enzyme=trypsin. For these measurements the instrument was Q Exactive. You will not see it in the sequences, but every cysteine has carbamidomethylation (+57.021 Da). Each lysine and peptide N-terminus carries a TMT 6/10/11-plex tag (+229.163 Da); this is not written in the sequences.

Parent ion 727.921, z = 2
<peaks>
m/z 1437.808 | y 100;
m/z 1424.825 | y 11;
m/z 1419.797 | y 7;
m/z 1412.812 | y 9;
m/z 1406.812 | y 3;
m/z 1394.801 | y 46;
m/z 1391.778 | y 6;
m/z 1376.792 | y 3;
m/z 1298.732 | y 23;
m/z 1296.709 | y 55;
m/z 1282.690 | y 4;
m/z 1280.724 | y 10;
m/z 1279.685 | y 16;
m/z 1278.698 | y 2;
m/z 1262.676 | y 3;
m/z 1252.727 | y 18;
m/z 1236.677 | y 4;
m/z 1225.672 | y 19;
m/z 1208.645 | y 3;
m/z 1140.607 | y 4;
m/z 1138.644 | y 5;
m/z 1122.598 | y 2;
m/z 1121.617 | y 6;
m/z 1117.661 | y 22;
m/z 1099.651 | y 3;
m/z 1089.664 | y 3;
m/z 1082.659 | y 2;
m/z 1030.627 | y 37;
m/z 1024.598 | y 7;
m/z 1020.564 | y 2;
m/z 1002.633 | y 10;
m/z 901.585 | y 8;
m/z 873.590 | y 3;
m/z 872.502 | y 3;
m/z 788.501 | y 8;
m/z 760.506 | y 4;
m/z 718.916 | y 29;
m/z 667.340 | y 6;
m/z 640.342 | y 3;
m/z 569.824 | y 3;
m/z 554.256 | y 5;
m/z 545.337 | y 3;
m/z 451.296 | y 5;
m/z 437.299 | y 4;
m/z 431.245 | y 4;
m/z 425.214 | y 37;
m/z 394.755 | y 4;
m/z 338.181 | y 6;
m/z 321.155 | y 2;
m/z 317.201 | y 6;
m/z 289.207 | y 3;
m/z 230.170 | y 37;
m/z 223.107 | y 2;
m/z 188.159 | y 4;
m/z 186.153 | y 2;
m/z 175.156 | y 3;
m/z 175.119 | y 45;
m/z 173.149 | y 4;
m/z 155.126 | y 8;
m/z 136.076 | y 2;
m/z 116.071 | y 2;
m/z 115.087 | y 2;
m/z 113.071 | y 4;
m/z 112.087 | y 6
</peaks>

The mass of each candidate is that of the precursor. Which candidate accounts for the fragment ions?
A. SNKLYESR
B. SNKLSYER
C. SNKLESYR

The answer is SNKLESYR, option C. The number of matched b and y ions is 12 for A, 12 for B and 16 for C.

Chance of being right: 0.99
Fragment annotation:
m/z 112.087: Imm-R-NH3
m/z 136.076: Imm-Y
m/z 175.119: y1
m/z 230.170: intact tag
m/z 289.207: a1
m/z 317.201: b1
m/z 321.155: y2-NH3
m/z 338.181: y2
m/z 425.214: y3
m/z 431.245: b2
m/z 451.296: b4^2+
m/z 554.256: y4
m/z 569.824: y7^2+
m/z 667.340: y5
m/z 718.916: parent-H2O^2+
m/z 760.506: a3
m/z 788.501: b3
m/z 873.590: a4
m/z 901.585: b4
m/z 1002.633: a5
m/z 1024.598: y6
m/z 1030.627: b5
m/z 1089.664: a6
m/z 1099.651: b6-H2O
m/z 1117.661: b6
m/z 1121.617: y7-NH3
m/z 1138.644: y7
m/z 1252.727: a7
m/z 1280.724: b7